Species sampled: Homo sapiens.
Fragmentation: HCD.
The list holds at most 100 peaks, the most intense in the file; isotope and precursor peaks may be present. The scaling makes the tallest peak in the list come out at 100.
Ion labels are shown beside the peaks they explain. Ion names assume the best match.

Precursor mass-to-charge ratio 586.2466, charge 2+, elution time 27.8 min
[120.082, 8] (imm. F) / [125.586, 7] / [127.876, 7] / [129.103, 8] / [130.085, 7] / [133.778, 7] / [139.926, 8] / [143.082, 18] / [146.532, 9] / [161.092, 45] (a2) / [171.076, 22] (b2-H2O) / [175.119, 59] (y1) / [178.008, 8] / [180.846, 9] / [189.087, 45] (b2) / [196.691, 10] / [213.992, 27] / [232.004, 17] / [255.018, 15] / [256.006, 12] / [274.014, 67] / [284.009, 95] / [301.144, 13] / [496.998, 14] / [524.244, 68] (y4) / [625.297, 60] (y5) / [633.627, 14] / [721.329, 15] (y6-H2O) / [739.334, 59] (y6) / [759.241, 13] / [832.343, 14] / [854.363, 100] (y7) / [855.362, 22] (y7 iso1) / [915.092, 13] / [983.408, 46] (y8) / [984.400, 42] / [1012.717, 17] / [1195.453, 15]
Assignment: TSEDNTSFDR
Confidence: very strong
Formula: C46H70N14O22; Calculated mass: 1170.4789 Da; Taxon: Homo sapiens; Order not shown by the fragments: T1-S2, S7-D9